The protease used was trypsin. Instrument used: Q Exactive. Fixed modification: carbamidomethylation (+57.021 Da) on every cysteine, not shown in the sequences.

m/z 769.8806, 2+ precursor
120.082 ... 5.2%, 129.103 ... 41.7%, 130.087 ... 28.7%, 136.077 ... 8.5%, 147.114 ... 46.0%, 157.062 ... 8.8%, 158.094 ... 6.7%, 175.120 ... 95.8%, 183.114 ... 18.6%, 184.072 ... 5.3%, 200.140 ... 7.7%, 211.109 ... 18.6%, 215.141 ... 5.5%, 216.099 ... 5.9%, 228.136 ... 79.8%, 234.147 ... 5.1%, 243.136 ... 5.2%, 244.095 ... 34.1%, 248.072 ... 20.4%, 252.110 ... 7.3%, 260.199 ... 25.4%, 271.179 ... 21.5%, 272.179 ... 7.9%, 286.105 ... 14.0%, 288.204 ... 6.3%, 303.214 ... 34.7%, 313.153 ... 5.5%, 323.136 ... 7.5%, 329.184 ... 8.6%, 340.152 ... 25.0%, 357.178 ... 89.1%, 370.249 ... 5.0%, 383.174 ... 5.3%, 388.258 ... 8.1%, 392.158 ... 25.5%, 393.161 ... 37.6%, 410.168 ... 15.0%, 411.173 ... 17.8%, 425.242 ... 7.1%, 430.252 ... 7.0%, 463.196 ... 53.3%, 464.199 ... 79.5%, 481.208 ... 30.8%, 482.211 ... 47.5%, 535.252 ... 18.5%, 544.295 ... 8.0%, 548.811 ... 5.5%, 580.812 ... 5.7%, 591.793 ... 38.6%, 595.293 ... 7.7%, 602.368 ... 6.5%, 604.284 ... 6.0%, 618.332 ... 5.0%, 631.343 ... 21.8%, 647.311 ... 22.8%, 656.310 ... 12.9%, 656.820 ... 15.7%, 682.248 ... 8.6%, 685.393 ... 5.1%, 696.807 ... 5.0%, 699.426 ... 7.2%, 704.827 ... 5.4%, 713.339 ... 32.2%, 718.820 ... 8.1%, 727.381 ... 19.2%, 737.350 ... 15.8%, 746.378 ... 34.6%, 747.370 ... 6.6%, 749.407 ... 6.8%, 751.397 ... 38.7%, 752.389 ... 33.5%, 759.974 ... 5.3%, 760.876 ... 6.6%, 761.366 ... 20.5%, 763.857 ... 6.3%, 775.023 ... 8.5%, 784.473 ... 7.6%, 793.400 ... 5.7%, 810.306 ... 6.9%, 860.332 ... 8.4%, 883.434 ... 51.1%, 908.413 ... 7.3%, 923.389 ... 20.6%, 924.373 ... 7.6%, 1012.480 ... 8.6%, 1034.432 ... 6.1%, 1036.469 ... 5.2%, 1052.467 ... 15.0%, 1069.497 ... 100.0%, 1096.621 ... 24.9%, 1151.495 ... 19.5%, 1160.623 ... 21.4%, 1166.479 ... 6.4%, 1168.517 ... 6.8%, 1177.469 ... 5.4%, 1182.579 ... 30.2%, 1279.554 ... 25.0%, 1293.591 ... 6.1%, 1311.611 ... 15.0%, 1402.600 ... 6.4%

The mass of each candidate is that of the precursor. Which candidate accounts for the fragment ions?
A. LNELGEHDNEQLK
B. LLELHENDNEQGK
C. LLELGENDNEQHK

The answer is A, LNELGEHDNEQLK. Matched b and y ions per candidate: 19 for A, 3 for B and 2 for C.

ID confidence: almost certain
What each peak is: [(129.10, "y1-18"), (130.09, "y1-17"), (147.11, "y1"), (200.14, "a2"), (211.11, "b2-17"), (215.14, "EL-28 internal"), (216.10, "NE-28 internal"), (228.14, "b2"), (243.14, "EL internal"), (244.10, "NE internal"), (260.20, "y2"), (329.18, "a3"), (340.15, "b3-17"), (357.18, "b3"), (370.25, "y3-18"), (388.26, "y3"), (535.25, "y9^2+"), (591.79, "y10^2+"), (631.34, "y5"), (647.31, "y11-18^2+"), (656.31, "y11^2+"), (704.83, "y12-17^2+"), (713.34, "y12^2+"), (746.38, "y6"), (760.88, "prec-18^2+"), (761.37, "prec-17^2+"), (793.40, "b7"), (883.43, "y7"), (908.41, "b8"), (1012.48, "y8"), (1052.47, "y9-17"), (1069.50, "y9"), (1151.50, "b10"), (1182.58, "y10"), (1279.55, "b11"), (1311.61, "y11")]